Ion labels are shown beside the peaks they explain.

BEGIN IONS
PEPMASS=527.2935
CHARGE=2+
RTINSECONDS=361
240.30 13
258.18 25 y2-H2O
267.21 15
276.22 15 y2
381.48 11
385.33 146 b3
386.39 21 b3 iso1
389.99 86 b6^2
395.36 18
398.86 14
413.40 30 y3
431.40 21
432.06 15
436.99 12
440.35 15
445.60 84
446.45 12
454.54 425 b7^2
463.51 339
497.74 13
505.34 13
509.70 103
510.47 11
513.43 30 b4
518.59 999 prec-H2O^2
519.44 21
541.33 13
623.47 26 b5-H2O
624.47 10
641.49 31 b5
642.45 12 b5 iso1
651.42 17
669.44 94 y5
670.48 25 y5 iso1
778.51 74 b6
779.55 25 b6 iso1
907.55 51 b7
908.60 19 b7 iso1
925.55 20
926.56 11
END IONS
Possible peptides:
- RIDKQHEK	0.99
Mods: none
Intensity explained: 73%
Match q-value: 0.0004
Neutral mass: 1052.572 Da
Stretches of unproven order: R1-D3

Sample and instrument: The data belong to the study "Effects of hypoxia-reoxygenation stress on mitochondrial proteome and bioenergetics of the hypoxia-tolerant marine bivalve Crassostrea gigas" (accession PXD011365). The origin of the sample is Magallana gigas. Sample conditions: material: gill mitochondria. Digestion protease: trypsin. Fragmentation was done with CID. Fragments were measured at unit resolution, so match them within 0.5 m/z.